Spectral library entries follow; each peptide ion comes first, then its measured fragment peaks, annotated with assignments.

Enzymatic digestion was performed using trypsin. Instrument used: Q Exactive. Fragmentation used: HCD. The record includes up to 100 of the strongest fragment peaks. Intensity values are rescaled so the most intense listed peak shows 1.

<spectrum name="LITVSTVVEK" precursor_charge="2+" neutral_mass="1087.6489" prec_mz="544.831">
<mz>84.081 86.092 86.097 87.055 88.039 92.051 95.829 95.834 101.071 102.055 112.385 112.842 120.080 121.101 123.080 128.864 129.102 130.086 131.464 134.294 136.075 143.661 147.112 151.900 155.118 159.112 171.076 171.113 171.795 173.092 173.127 175.118 178.053 180.586 183.112 187.143 197.128 199.180 200.139 201.123 211.107 212.103 215.138 215.156 227.174 228.134 229.092 243.133 258.143 270.146 276.154 288.155 294.180 310.212 312.962 328.186 328.221 341.144 348.609 361.243 371.190 375.224 387.222 414.200 435.275 452.247 454.230 455.239 470.259 474.292 479.785 488.269 490.271 493.268 535.824 536.313 569.332 575.338 650.351 662.369 747.404 761.438 774.415 845.504 861.440 862.481 873.444 975.508 976.512 986.453</mz>
<intensity>0.05 0.01 1.00 0.04 0.02 0.03 0.02 0.02 0.02 0.02 0.01 0.01 0.06 0.01 0.01 0.01 0.08 0.05 0.01 0.01 0.05 0.01 0.08 0.01 0.01 0.02 0.01 0.02 0.01 0.02 0.09 0.02 0.02 0.01 0.06 0.06 0.02 0.58 0.02 0.07 0.05 0.02 0.09 0.01 0.14 0.11 0.02 0.02 0.03 0.02 0.03 0.02 0.04 0.04 0.02 0.01 0.03 0.04 0.01 0.02 0.04 0.06 0.03 0.04 0.01 0.04 0.03 0.02 0.05 0.03 0.02 0.03 0.02 0.02 0.02 0.02 0.01 0.02 0.02 0.17 0.14 0.07 0.02 0.02 0.06 0.40 0.03 0.02 0.02 0.02</intensity>
<ion>"imm. K-NH3" "" "imm. L/I" "" "" "" "" "" "" "imm. E" "" "" "" "" "" "" "y1-H2O" "y1-NH3" "" "" "" "" "y1" "" "" "" "" "" "" "" "internal TV-CO" "" "" "" "internal TV-H2O" "internal IT-CO" "internal IT-H2O" "a2" "" "internal TV" "" "" "internal IT" "" "b2" "" "" "" "y2-H2O" "internal TVS-H2O" "y2" "internal TVS" "" "b3-H2O" "" "internal VVE" "b3" "" "" "" "" "y3" "internal VSTV" "" "" "" "" "" "" "y4" "" "" "" "" "parent-H2O++" "parent-NH3++" "" "y5" "" "y6" "" "y7" "" "" "" "y8" "" "" "" ""</ion>
</spectrum>
Probability correct: 0.99

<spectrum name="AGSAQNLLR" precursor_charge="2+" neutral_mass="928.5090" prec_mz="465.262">
<mz>70.029 70.065 72.077 72.081 74.060 84.044 84.081 85.011 86.097 87.056 88.039 92.017 92.048 101.071 102.055 104.053 110.071 112.087 117.000 120.080 127.086 129.065 129.102 130.085 131.081 131.118 133.043 134.026 136.075 141.065 141.101 142.021 142.032 143.117 147.112 155.081 157.133 158.091 159.076 159.091 159.112 160.042 169.096 170.093 171.075 171.112 171.148 173.115 173.128 175.118 178.052 183.113 183.147 185.164 187.108 187.143 197.128 198.087 199.179 200.102 200.138 201.122 202.052 203.100 213.159 215.102 215.138 216.096 228.132 233.040 241.128 242.150 244.164 269.123 278.118 288.202 293.062 361.024 366.179 376.151 392.224 401.287 420.208 420.737 427.026 445.030 515.329 615.365 626.362 631.351 643.387 684.300 688.397 697.399 701.376 714.422 747.406 776.951 801.452 858.478</mz>
<intensity>0.04 0.30 0.04 0.60 0.13 0.13 0.23 0.04 1.00 0.08 0.07 0.25 0.07 0.24 0.10 0.14 0.14 0.05 0.05 0.34 0.05 0.22 0.38 0.11 0.10 0.07 0.05 0.10 0.30 0.05 0.05 0.05 0.50 0.07 0.22 0.04 0.10 0.06 0.12 0.04 0.05 0.75 0.04 0.04 0.07 0.04 0.04 0.04 0.06 0.36 0.05 0.05 0.04 0.12 0.06 0.09 0.07 0.16 0.06 0.07 0.06 0.08 0.16 0.05 0.04 0.06 0.06 0.10 0.06 0.20 0.10 0.06 0.05 0.09 0.04 0.18 0.24 0.06 0.04 0.05 0.04 0.13 0.05 0.04 0.06 0.04 0.29 0.04 0.14 0.05 0.37 0.05 0.09 0.04 0.04 0.16 0.05 0.04 0.16 0.08</intensity>
<ion>"" "" "" "" "" "imm. Q-NH3" "" "" "imm. L/I" "imm. N" "" "" "" "a2" "" "" "" "imm. R-NH3" "" "" "" "b2" "" "" "" "" "" "" "" "" "" "" "" "" "" "" "" "y1-NH3" "" "" "" "" "" "" "" "" "" "" "" "y1" "" "" "" "" "" "" "" "b3-H2O" "" "" "" "" "" "" "" "" "" "b3" "" "" "" "" "" "b4-H2O" "" "y2" "" "" "" "" "y7-H2O++" "y3" "" "y8-H2O++" "" "" "y4" "" "y5-NH3" "" "y5" "" "" "y6-NH3" "" "y6" "" "" "y7" "y8"</ion>
</spectrum>
Probability correct: 0.99

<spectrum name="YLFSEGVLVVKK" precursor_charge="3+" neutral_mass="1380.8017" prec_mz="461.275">
<mz>97.065 99.044 101.060 102.055 109.064 109.100 110.071 111.080 113.059 113.071 115.075 120.080 121.100 123.080 125.059 127.075 129.102 130.086 135.080 136.075 137.059 137.095 139.075 141.090 143.117 147.112 149.095 151.074 153.054 153.090 155.069 157.133 159.077 159.090 165.090 167.054 167.068 167.106 169.085 173.128 175.118 179.106 181.084 183.100 185.080 185.164 187.143 189.087 191.070 193.120 195.099 197.078 197.115 201.124 207.111 209.117 225.111 227.126 228.169 233.164 235.107 240.131 244.128 244.163 249.159 250.116 261.157 265.143 274.103 275.205 277.153 285.132 286.261 304.159 331.151 341.014 349.160 359.026 363.177 374.273 390.203 409.182 424.229 427.196 429.086 473.342 479.799 482.250 512.234 553.833 586.426 625.318 629.361 706.402 742.519 826.814 871.559 872.549 895.842 958.592</mz>
<intensity>0.17 0.06 0.08 0.11 0.07 0.04 0.05 0.07 0.06 0.05 0.08 0.82 0.07 0.23 0.07 0.05 0.46 0.13 0.05 1.00 0.07 0.09 0.11 0.07 0.04 0.11 0.04 0.08 0.06 0.06 0.04 0.06 0.04 0.05 0.07 0.10 0.04 0.08 0.37 0.05 0.07 0.07 0.05 0.16 0.09 0.04 0.07 0.07 0.04 0.07 0.07 0.04 0.04 0.06 0.10 0.05 0.06 0.08 0.04 0.07 0.06 0.06 0.05 0.04 0.50 0.04 0.04 0.05 0.04 0.18 0.10 0.05 0.04 0.04 0.05 0.04 0.04 0.82 0.05 0.11 0.04 0.10 0.04 0.07 0.37 0.14 0.07 0.05 0.04 0.05 0.15 0.04 0.04 0.05 0.15 0.04 0.06 0.04 0.04 0.10</intensity>
<ion>"" "" "" "imm. E" "" "" "" "" "" "" "" "imm. F" "" "" "" "" "y1-H2O" "y1-NH3" "" "imm. Y" "" "" "" "" "" "y1" "" "" "" "" "" "" "" "" "" "" "" "" "" "" "" "" "" "" "" "" "" "" "" "" "" "" "" "" "" "" "" "" "" "" "" "" "" "" "a2" "" "" "" "internal SEG" "y2" "b2" "" "" "" "" "" "" "" "" "y3" "" "" "b3" "" "" "y4" "y9++" "" "" "" "y5" "" "" "" "y7" "" "y8" "" "" "y9"</ion>
</spectrum>
Probability correct: 0.99

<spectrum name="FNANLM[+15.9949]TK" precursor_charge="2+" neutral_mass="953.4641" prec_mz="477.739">
<mz>72.081 84.081 86.096 87.055 88.039 92.048 103.054 110.071 120.081 129.102 130.086 136.075 147.112 158.092 160.042 165.103 169.061 175.086 180.102 186.087 189.101 217.097 228.066 230.149 234.123 245.091 248.159 261.126 262.118 288.134 299.170 316.128 331.196 333.155 377.184 385.148 395.195 396.192 424.934 430.169 444.281 508.278 558.322 622.324 629.360 693.358 703.345 709.352 726.377 743.400 773.344 790.375 807.400 818.372</mz>
<intensity>0.02 0.03 0.04 0.02 0.02 0.02 0.01 0.01 1.00 0.05 0.02 0.01 0.04 0.01 0.01 0.01 0.01 0.02 0.01 0.04 0.01 0.14 0.01 0.02 0.04 0.09 0.06 0.01 0.13 0.02 0.03 0.01 0.03 0.02 0.01 0.05 0.07 0.01 0.02 0.01 0.04 0.06 0.04 0.06 0.11 0.13 0.02 0.01 0.03 0.06 0.01 0.03 0.06 0.01</intensity>
<ion>"" "imm. K-NH3" "imm. L/I" "imm. N" "" "" "" "" "imm. F" "y1-H2O" "y1-NH3" "" "y1" "internal NA-CO" "" "" "" "" "" "internal NA" "" "" "" "y2-H2O" "a2" "b2-NH3" "y2" "internal LM[+15.9949]" "b2" "" "internal ANL" "b3-NH3" "y3-CH4SO" "b3" "y3-H2O" "" "y3" "" "" "b4-NH3" "y4-CH4SO" "y4" "y5-CH4SO" "y5" "y6-CH4SO" "y6" "" "" "" "y7-CH4SO" "" "y7-NH3" "y7" ""</ion>
</spectrum>
Probability correct: 0.99

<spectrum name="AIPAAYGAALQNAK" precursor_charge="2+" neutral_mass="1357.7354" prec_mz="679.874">
<mz>101.071 102.055 103.162 110.071 113.288 120.081 129.102 130.086 133.042 136.075 141.102 147.010 147.112 155.081 157.133 159.112 169.096 173.127 175.118 178.052 185.128 185.164 187.108 189.087 199.180 200.102 201.123 207.112 212.102 215.138 227.175 228.134 229.118 235.107 240.133 272.170 273.118 281.646 283.084 288.202 292.128 311.170 332.191 342.200 368.193 375.201 424.253 443.234 460.252 573.335 574.329 587.814 602.290 644.369 658.298 658.813 710.372 715.403 758.432 771.379 772.429 788.159 806.440 843.427 861.419 877.440 886.413 935.488 958.481 974.512 1006.531 1047.510 1077.561 1078.559 1174.610</mz>
<intensity>0.10 0.11 0.08 0.10 0.09 0.31 0.52 0.11 0.23 0.71 0.62 0.09 0.37 0.09 0.41 0.14 1.00 0.11 0.32 0.12 0.25 0.12 0.12 0.09 0.58 0.14 0.12 0.18 0.12 0.14 0.19 0.19 0.14 0.14 0.99 0.30 0.11 0.10 0.09 0.12 0.11 0.20 0.24 0.16 0.14 0.38 0.09 0.09 0.15 0.12 0.10 0.41 0.10 0.28 0.26 0.14 0.11 0.30 0.12 0.13 0.89 0.12 0.12 0.11 0.22 0.10 0.77 0.57 0.11 0.15 0.65 0.12 0.32 0.37 0.24</intensity>
<ion>"imm. Q" "" "" "" "" "" "y1-H2O" "y1-NH3" "" "imm. Y" "" "" "y1" "" "a2" "" "" "" "" "" "b2" "" "" "" "" "internal GAA" "y2-NH3" "" "" "" "" "" "" "" "internal PAA" "" "" "" "" "" "internal AYG" "" "y3" "" "" "" "b5" "" "y4" "y5" "" "y12++" "" "y6" "" "" "" "y7" "" "" "y8" "" "" "" "" "" "" "y9" "" "" "y10" "" "y11" "y11 isotope" "y12"</ion>
</spectrum>
Probability correct: 0.99

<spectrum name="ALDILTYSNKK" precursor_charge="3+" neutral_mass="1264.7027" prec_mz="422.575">
<mz>92.050 101.070 102.055 110.071 116.070 118.086 120.081 129.102 130.086 136.075 143.117 147.112 156.101 157.096 157.133 159.076 171.112 173.128 175.118 183.112 183.147 185.128 185.164 187.143 197.127 199.180 200.138 201.122 211.107 213.158 214.118 215.138 226.118 228.133 229.117 232.139 233.164 237.121 243.131 258.143 260.195 265.117 272.122 275.206 276.155 286.149 288.201 303.176 313.149 314.169 320.173 324.191 326.172 329.144 330.174 342.200 356.220 370.699 389.248 406.925 407.229 413.234 416.259 425.236 427.240 428.249 459.260 472.285 476.281 493.236 515.327 523.285 532.290 538.296 541.293 571.356 601.390 603.346 612.301 621.331 622.325 630.357 639.343 672.402 685.361 687.255 687.375 707.388 722.382 723.368 729.485 730.418 740.257 740.389 743.443 835.467 836.455 853.474 952.540 1020.364</mz>
<intensity>0.03 0.03 0.06 0.04 0.02 0.02 0.13 1.00 0.07 0.18 0.06 0.11 0.02 0.22 0.71 0.03 0.05 0.07 0.11 0.15 0.02 0.19 0.22 0.06 0.04 0.02 0.03 0.36 0.06 0.06 0.04 0.17 0.05 0.02 0.17 0.04 0.02 0.03 0.12 0.03 0.03 0.02 0.05 0.05 0.02 0.03 0.02 0.13 0.03 0.04 0.02 0.03 0.02 0.04 0.02 0.06 0.02 0.08 0.07 0.02 0.02 0.06 0.22 0.04 0.07 0.02 0.02 0.08 0.15 0.02 0.23 0.04 0.07 0.03 0.04 0.03 0.04 0.02 0.02 0.02 0.02 0.10 0.21 0.07 0.02 0.02 0.65 0.02 0.03 0.03 0.03 0.03 0.02 0.35 0.03 0.02 0.02 0.22 0.04 0.02</intensity>
<ion>"" "" "" "" "" "" "" "y1-H2O" "y1-NH3" "imm. Y" "" "y1" "" "" "a2" "" "" "" "" "" "" "b2" "" "" "" "" "" "" "" "" "" "" "" "" "" "" "" "" "" "" "" "" "" "y2" "" "" "" "" "" "" "y5++" "" "" "" "internal SNK" "internal LDI" "" "y6++" "y3" "" "" "b4" "" "" "y7++" "" "" "" "y4" "internal YSNK" "" "" "y9-H2O++" "" "y9++" "" "" "" "" "y5-H2O" "" "" "y5" "" "" "" "" "" "y6-H2O" "y6-NH3" "" "" "" "y6" "" "y7-H2O" "y7-NH3" "y7" "" ""</ion>
</spectrum>
Probability correct: 0.99